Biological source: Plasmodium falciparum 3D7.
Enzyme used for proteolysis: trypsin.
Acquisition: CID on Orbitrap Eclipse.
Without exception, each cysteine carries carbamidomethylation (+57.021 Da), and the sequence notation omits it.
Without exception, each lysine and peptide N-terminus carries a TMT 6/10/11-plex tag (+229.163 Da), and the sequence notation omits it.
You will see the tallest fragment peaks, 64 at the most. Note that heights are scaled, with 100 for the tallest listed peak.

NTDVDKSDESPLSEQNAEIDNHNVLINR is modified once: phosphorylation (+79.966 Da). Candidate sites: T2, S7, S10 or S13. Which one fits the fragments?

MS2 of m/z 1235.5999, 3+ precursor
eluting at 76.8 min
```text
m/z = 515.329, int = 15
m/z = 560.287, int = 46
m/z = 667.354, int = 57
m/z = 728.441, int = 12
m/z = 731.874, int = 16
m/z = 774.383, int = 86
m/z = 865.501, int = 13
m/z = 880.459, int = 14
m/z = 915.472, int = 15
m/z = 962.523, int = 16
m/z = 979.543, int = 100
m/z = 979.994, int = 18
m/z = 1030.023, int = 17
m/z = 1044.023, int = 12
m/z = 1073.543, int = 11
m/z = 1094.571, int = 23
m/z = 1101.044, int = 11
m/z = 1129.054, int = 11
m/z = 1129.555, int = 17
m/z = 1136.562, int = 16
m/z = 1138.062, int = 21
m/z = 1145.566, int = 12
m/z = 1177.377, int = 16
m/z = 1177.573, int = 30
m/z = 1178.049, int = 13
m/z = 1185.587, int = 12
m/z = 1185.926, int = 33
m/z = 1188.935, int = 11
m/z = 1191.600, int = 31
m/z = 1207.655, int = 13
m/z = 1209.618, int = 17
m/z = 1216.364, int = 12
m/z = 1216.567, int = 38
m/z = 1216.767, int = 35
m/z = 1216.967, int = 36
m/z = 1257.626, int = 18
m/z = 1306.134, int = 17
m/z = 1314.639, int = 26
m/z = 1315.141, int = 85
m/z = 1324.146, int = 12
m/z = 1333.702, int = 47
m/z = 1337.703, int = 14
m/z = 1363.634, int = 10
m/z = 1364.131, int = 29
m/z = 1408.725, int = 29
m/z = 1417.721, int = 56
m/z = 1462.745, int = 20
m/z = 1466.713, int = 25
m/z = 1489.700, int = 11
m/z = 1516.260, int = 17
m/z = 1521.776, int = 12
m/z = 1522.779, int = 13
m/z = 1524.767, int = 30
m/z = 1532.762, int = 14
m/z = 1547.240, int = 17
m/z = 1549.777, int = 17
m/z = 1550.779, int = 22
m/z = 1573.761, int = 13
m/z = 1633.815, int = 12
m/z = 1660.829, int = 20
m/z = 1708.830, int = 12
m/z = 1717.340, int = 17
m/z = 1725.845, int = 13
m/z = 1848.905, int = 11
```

Site assignment: S13 (NTDVDKSDESPLS[Phospho]EQNAEIDNHNVLINR). S13, not S10, is consistent with b12++ at 880.459 and b10 at 1549.777. Take b8++ at 667.354, b8 at 1333.702 and b9 at 1462.745: this evidence fits S13 and not S7. The fragment evidence, b8++ at 667.354, b5 at 774.383 and b8 at 1333.702, agrees with S13 but not with T2.

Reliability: almost certain
Fragment annotation: 515.33: y4 | 560.29: b3 | 667.35: b8++ | 728.44: y6 | 731.87: b9++ | 774.38: b5 | 865.50: y7 | 880.46: b12++ | 962.52: y8-NH3 | 979.54: y8 | 1094.57: y9 | 1207.66: y10 | 1314.64: b20-H3PO4++ | 1333.70: b8 | 1363.63: b20++ | 1364.13: b20++ 13C | 1462.75: b9 | 1521.78: y13 | 1522.78: y13 13C | 1532.76: b10-NH3 | 1549.78: b10 | 1550.78: b10 13C | 1708.83: b26++